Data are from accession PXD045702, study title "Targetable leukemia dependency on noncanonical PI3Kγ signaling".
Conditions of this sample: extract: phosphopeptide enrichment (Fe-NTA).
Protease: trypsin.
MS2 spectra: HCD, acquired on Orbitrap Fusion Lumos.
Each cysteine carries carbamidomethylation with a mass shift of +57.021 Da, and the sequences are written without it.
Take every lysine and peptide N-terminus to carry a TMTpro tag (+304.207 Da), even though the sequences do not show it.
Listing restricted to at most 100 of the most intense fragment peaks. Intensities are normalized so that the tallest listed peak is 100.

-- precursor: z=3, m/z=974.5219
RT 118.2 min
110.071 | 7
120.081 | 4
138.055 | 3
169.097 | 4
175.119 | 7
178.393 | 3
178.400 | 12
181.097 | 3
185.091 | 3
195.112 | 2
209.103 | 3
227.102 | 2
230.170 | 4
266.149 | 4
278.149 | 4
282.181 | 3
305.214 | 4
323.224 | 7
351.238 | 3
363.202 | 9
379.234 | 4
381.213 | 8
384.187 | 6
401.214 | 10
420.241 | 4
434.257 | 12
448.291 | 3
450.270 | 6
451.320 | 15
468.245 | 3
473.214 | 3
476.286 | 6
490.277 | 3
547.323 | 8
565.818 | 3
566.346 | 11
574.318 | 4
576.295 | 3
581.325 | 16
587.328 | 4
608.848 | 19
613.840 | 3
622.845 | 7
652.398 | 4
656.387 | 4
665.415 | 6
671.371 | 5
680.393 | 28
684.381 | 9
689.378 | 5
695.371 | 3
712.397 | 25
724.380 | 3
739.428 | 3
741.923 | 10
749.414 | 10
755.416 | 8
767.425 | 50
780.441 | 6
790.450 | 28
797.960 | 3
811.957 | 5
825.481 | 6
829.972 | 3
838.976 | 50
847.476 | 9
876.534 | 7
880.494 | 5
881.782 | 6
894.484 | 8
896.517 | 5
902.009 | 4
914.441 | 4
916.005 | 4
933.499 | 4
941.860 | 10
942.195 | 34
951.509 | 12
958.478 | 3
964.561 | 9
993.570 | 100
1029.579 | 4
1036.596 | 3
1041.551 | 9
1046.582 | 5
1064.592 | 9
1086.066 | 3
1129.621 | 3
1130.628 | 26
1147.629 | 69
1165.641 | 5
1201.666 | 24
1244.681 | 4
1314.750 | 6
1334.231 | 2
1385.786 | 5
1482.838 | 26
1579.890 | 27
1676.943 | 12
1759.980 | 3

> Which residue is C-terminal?
R (arginine).

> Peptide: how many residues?
It contains 24 residues.

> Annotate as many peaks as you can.
175.119 (y1); 401.214 (y3); 712.397 (y6); 825.481 (y7); 896.517 (y8); 993.570 (y9); 1130.628 (y10); 565.818 (y10²⁺); 1201.666 (y11); 1314.750 (y12); 1385.786 (y13); 1482.838 (y14); 741.923 (y14²⁺); 1579.890 (y15); 790.450 (y15²⁺); 1676.943 (y16); 838.976 (y16²⁺); 434.257 (b1); 581.325 (b2); 680.393 (b3); 767.425 (b4); 951.509 (b6); 1064.592 (b7); 384.187 (y3-NH3); 695.371 (y6-NH3); 829.972 (y16-H2O²⁺); 1759.980 (y17-H3PO4); 880.494 (y17-H3PO4²⁺); 749.414 (b4-H2O); 933.499 (b6-H2O); 1046.582 (b7-H2O); 1147.629 (b8-H3PO4); 1244.681 (b9-H3PO4); 916.005 (b15-H3PO4²⁺); 652.398 (a3); 739.428 (a4); 1036.596 (a7); 941.860 (p-H3PO4³⁺); 169.097 (internal PA); 185.091 (internal SP); 195.112 (internal PP); 209.103 (internal AH); 227.102 (internal PE); 266.149 (internal PPA); 282.181 (internal PAI); 363.202 (internal PPPA); 379.234 (internal PPAI); 450.270 (internal PPAIA); 476.286 (internal PPPAI); 490.277 (internal PAIAH); 547.323 (internal PPPAIA); 587.328 (internal PPAIAH); 110.071 (imm H); 120.081 (imm F); 305.214 (intact tag)

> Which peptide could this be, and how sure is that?
* EFVSPSLT[Phospho]PPPAIAHPALPTIPER [0.99]

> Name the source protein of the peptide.
Unconventional prefoldin RPB5 interactor 1 (URI1, O94763), residues 485 to 508.